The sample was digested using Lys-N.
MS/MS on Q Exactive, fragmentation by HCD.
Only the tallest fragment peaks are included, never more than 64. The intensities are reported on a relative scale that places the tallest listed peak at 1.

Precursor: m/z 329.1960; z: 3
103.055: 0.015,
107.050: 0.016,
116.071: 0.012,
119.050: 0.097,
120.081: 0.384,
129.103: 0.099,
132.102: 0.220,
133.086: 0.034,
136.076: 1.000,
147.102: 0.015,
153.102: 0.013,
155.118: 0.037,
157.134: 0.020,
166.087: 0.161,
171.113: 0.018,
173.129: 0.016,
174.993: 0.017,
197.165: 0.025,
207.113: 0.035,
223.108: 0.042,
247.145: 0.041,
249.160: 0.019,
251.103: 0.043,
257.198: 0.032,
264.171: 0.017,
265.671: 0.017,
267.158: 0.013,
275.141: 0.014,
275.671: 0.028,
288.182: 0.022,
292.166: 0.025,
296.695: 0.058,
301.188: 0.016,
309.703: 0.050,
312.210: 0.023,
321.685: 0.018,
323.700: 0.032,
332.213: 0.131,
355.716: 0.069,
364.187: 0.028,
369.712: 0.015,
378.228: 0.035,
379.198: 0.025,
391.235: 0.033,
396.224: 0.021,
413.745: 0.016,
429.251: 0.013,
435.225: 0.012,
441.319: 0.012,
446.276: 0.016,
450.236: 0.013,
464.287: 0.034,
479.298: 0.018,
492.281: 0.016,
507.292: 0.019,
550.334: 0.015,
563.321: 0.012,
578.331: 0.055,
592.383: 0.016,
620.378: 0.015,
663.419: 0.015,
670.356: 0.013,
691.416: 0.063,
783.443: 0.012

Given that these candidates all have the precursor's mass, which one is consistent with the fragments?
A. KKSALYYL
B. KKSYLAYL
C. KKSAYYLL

B, that is, KKSYLAYL.

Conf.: almost certain, 99%
Peak identities:
- 132.102: y1
- 257.198: b2
- 129.103: b2(2+)
- 507.292: b4
- 620.378: b5
- 691.416: b6
- 479.298: a4
- 592.383: a5
- 663.419: a6
- 223.108: SY-CO internal
- 251.103: SY internal
- 364.187: SYL internal
- 379.198: KSY internal
- 435.225: SYLA internal
- 492.281: KSYL internal
- 136.076: Y immonium